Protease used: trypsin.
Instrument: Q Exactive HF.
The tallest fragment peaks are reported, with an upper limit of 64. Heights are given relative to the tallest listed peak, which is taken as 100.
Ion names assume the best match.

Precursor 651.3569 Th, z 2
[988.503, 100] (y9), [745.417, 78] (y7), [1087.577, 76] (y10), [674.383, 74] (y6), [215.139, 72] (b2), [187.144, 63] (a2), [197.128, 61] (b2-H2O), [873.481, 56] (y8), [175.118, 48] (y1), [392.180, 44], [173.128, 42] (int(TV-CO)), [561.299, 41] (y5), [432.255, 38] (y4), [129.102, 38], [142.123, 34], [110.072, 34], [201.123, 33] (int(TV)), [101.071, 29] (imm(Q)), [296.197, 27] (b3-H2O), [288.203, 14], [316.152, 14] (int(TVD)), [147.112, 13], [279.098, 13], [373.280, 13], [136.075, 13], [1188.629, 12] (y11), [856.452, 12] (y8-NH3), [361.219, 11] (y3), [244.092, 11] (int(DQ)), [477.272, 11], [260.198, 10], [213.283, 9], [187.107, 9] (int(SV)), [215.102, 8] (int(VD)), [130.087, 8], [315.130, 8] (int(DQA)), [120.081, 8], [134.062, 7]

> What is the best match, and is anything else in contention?
ITVDQALEASVR - 99%

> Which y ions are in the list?
y1, y3, y4, y5, y6, y7, y8, y9, y10 and y11.